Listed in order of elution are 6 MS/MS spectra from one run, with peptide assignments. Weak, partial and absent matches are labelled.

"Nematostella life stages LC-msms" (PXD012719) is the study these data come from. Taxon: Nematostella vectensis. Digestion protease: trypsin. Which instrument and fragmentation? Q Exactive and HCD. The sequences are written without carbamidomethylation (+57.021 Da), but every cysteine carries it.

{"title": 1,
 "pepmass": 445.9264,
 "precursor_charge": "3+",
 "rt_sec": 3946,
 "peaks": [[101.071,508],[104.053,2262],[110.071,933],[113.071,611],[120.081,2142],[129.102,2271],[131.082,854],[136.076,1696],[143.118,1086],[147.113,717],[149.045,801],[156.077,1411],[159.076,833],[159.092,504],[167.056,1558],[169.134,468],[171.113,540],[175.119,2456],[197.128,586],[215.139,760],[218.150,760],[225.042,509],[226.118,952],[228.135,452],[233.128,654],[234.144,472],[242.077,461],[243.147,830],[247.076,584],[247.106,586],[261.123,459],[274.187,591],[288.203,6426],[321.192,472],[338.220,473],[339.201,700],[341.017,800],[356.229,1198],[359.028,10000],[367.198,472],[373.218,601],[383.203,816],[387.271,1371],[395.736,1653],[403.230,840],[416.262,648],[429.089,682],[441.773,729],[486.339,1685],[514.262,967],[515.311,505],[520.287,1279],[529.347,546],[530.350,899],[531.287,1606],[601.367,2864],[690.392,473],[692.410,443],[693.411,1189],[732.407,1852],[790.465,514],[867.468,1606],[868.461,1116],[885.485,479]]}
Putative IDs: no reliable match

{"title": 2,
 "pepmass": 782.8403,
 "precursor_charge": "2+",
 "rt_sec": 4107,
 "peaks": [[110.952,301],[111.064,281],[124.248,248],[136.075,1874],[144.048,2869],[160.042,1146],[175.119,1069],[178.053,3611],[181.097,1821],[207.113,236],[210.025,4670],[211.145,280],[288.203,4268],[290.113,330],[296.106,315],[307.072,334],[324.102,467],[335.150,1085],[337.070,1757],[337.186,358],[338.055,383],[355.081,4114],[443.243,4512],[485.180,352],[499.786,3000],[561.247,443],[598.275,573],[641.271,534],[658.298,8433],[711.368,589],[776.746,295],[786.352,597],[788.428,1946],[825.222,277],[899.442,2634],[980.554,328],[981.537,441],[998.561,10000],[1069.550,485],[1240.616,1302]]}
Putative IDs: no confident match

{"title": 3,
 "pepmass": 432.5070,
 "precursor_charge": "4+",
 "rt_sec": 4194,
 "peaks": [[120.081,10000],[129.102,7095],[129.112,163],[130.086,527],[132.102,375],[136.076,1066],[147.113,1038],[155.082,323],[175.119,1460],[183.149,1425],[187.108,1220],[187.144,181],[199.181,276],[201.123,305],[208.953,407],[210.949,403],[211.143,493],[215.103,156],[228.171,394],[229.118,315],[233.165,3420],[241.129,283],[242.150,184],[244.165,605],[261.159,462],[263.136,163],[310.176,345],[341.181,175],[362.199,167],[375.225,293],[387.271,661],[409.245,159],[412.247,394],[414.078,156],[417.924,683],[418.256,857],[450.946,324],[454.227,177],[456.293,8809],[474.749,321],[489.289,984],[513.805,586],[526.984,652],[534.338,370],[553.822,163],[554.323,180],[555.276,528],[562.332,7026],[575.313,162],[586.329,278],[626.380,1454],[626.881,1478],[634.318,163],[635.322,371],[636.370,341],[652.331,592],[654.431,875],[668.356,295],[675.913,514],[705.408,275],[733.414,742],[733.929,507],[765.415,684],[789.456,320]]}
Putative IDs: unassigned

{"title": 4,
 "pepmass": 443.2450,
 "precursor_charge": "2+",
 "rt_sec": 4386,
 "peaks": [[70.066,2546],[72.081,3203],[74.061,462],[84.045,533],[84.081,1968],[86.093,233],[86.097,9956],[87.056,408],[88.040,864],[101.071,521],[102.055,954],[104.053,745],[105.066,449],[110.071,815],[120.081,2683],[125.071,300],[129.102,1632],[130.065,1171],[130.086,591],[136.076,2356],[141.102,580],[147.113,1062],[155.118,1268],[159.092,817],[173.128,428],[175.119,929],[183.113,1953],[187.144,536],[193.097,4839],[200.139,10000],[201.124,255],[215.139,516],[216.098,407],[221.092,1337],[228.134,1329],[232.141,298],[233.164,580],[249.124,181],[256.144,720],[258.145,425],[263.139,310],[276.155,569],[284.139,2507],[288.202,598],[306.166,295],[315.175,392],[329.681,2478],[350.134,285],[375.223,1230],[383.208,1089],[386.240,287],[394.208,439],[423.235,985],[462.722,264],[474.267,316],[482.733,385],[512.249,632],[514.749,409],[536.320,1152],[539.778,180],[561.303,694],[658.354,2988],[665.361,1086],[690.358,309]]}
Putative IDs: {"NLPWVEK": "80%"}
Peak identities:
imm. P: 70.066
imm. V: 72.081
imm. E-H2O: 84.045
imm. K-NH3: 84.081
imm. L/I: 86.097
a1: 87.056
imm. E: 102.055
y1-H2O: 129.102
y1-NH3: 130.086
y1: 147.113
imm. W: 159.092
a2: 200.139
b2: 228.134
PW-CO internal: 256.144
y2-H2O: 258.145
y2: 276.155
PW internal: 284.139
y5^2: 329.681
y3: 375.223
PWV internal: 383.208
PWVE internal: 512.249
y4: 561.303
y5: 658.354
Probable co-eluting peptide: GYELTFR/2 at m/z 443.23, with y1 175.119, b2 221.092, b3 350.134, y3 423.235, y4 536.320, y5 665.361

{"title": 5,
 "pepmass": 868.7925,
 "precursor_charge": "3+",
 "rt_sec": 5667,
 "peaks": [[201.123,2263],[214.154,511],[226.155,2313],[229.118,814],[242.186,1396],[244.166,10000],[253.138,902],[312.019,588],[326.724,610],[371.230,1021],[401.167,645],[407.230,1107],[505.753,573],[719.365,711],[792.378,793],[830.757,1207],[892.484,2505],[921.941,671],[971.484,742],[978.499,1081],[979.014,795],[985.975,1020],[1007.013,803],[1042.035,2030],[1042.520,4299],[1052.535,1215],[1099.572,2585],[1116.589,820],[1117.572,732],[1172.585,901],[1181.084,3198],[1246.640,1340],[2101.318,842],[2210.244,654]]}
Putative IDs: unassigned

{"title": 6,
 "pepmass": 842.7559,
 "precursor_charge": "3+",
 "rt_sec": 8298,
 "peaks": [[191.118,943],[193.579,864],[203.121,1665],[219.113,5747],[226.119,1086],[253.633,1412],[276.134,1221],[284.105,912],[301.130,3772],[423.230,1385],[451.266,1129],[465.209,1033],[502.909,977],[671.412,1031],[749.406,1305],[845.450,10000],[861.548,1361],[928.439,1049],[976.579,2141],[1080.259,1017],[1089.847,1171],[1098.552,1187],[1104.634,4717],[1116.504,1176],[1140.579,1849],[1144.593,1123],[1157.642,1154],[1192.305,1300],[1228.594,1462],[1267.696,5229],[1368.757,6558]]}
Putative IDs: none found